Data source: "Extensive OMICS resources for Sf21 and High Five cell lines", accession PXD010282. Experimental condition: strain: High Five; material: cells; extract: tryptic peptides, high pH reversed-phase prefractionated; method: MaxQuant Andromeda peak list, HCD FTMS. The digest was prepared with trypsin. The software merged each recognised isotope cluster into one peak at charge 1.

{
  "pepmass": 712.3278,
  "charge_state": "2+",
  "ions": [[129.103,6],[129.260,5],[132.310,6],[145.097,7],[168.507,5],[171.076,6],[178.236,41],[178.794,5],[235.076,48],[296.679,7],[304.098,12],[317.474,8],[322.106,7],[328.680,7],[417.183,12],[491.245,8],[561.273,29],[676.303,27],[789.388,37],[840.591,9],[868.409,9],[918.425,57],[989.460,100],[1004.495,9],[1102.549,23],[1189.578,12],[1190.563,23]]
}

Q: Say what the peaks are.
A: 561.273 is y5; 676.303 is y6; 789.388 is y7; 918.425 is y8; 989.460 is y9; 1102.549 is y10; 1189.578 is y11; 235.076 is b2; 322.106 is b3; 171.076 is b2-64; 304.098 is b3-18; 417.183 is b4-18

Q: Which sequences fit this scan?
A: M[+15.9949]SSLAELDASNNR (confidence 0.99)